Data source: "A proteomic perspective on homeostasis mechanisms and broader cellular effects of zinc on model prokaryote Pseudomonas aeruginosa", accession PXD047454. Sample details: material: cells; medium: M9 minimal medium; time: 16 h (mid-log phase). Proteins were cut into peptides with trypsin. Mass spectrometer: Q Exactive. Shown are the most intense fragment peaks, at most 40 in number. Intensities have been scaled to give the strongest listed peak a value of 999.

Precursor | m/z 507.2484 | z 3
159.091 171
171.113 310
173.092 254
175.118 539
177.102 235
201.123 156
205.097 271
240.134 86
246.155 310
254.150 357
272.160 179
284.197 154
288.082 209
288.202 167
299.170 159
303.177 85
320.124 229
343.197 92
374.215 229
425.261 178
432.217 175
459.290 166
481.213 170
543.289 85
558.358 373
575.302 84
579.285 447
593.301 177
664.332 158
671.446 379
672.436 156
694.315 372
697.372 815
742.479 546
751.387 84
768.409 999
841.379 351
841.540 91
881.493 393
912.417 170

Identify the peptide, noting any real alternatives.
FGDDGFLAGSQHIR
Match probability: 99%

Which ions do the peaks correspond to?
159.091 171 unassigned
171.113 310 unassigned
173.092 254 unassigned
175.118 539 y1
177.102 235 a2
201.123 156 unassigned
205.097 271 b2
240.134 86 unassigned
246.155 310 unassigned
254.150 357 unassigned
272.160 179 unassigned
284.197 154 unassigned
288.082 209 internal GDD
288.202 167 y2
299.170 159 unassigned
303.177 85 unassigned
320.124 229 b3
343.197 92 unassigned
374.215 229 unassigned
425.261 178 y3
432.217 175 unassigned
459.290 166 unassigned
481.213 170 unassigned
543.289 85 y10++
558.358 373 unassigned
575.302 84 unassigned
579.285 447 unassigned
593.301 177 unassigned
664.332 158 unassigned
671.446 379 unassigned
672.436 156 unassigned
694.315 372 unassigned
697.372 815 y6
742.479 546 unassigned
751.387 84 y7-NH3
768.409 999 y7
841.379 351 unassigned
841.540 91 unassigned
881.493 393 y8
912.417 170 unassigned

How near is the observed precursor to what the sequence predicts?
+1.2 ppm, based on a calculated m/z of 507.2478.

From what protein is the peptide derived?
Peptidoglycan-binding protein CsiV (PA3003, Q9HZK2), residues 134 to 147.

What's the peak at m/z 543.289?
m/z 543.289, ion y10++, the last 10 residues (GFLAGSQHIR), charge 2+.